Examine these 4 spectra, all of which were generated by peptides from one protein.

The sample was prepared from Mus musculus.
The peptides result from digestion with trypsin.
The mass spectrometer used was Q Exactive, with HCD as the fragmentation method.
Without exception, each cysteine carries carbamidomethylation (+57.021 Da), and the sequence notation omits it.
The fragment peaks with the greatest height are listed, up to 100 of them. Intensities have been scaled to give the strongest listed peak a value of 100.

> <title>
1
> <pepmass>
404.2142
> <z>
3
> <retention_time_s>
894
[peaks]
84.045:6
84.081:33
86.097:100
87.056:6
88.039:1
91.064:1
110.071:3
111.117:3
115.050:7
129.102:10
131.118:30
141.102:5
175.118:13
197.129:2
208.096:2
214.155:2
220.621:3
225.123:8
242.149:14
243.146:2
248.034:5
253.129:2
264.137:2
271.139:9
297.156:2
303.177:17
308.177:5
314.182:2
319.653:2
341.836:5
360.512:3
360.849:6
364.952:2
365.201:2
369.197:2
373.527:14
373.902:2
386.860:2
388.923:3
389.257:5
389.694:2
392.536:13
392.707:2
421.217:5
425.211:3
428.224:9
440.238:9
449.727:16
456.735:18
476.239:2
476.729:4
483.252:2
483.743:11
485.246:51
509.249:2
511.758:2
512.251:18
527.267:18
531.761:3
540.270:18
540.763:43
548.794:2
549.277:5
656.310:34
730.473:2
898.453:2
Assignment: LQAK(+114.04)ESHQR, probability 99%
Annotation: 86.097 = L/I immonium | 485.246 = y7(2+) | 540.763 = y8-17(2+) | 656.310 = y5 | 527.267 = y4 | 540.270 = y8-18(2+) | 303.177 = y2 | 449.727 = y6(2+) | 242.149 = b2 | 175.118 = y1 | 440.238 = y3 | 225.123 = b2-17 | 84.045 = E-18 immonium | 549.277 = y8(2+) | 476.729 = y7-17(2+) | 220.621 = y3(2+) | 110.071 = H immonium | 214.155 = a2 | 264.137 = y4(2+) | 314.182 = internal-AK(+114.04) | 476.239 = y7-18(2+) | 898.453 = y6 | 319.653 = y5-18(2+)

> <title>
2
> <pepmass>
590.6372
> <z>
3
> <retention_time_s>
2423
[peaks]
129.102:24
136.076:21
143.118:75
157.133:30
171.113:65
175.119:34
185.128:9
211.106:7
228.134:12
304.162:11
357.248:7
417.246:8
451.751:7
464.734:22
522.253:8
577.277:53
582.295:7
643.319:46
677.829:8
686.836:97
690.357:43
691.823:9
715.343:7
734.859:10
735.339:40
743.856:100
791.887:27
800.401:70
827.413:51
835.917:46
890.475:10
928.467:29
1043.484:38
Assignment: VALNSK(+114.04)DTHICLER, probability 99%
Annotation: 743.856 = y11(2+) | 686.836 = y10(2+) | 143.118 = a2 | 800.401 = y12(2+) | 171.113 = b2 | 577.277 = y4 | 827.413 = y6 | 835.917 = y13(2+) | 643.319 = y9(2+) | 690.357 = y5 | 735.339 = y11-17(2+) | 1043.484 = y8 | 175.119 = y1 | 157.133 = internal-AL-28 | 928.467 = y7 | 791.887 = y12-17(2+) | 464.734 = y7(2+) | 228.134 = internal-LN | 304.162 = y2 | 734.859 = y11-18(2+) | 185.128 = internal-AL | 417.246 = y3 | 677.829 = y10-18(2+) | 522.253 = y8(2+)

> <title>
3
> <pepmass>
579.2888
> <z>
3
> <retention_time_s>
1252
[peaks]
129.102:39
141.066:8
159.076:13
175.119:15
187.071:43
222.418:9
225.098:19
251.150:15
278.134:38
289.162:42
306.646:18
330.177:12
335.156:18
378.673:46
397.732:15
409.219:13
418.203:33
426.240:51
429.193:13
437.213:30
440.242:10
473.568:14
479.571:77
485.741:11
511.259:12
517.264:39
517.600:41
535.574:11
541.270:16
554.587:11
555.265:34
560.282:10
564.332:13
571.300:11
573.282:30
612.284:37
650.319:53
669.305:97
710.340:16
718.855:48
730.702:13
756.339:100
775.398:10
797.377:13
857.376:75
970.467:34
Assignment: GELHSK(+114.04)LTSGGHENR, probability 99%
Annotation: 756.339 = y7 | 669.305 = y6 | 479.571 = y12(3+) | 857.376 = y8 | 650.319 = y11(2+) | 718.855 = y12(2+) | 378.673 = y7(2+) | 187.071 = b2 | 289.162 = y2 | 517.600 = y13(3+) 13C | 517.264 = y13(3+) | 278.134 = y4(2+) | 612.284 = y5 | 970.467 = y9 | 555.265 = y4 | 418.203 = y3 | 573.282 = parent-18(3+) | 437.213 = b4 | 225.098 = internal-HS | 306.646 = y5(2+) | 335.156 = y6(2+) | 710.340 = y12-17(2+) | 175.119 = y1 | 251.150 = internal-LH | 429.193 = y8(2+) | 159.076 = a2 | 409.219 = a4 | 330.177 = internal-SK(+114.04) | 485.741 = y9(2+) | 560.282 = y14(3+) | 440.242 = b7(2+) | 775.398 = y13(2+)

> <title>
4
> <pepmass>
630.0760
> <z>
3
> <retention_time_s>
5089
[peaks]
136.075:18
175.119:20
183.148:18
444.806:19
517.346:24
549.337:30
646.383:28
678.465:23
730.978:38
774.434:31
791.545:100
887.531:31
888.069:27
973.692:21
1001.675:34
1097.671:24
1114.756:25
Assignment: IPLRVVIPLLQELTKR, probability 99%
Annotation: 791.545 = b7 | 1001.675 = b9 | 887.531 = y7 | 774.434 = y6 | 549.337 = y9(2+) | 646.383 = y5 | 888.069 = y15(2+) | 1114.756 = b10 | 517.346 = y4 | 1097.671 = y9 | 678.465 = b6 | 973.692 = a9 | 175.119 = y1 | 444.806 = b8(2+) | 183.148 = a2

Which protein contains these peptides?
WD repeat-containing protein 43 (Wdr43, Q6ZQL4).

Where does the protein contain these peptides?
LQAKESHQR (72-80), GELHSKLTSGGHENR (114-128), VALNSKDTHICLER (361-374), IPLRVVIPLLQELTKR (495-510).

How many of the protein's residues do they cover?
The peptides include 54 of the 677 residues of the protein (8%).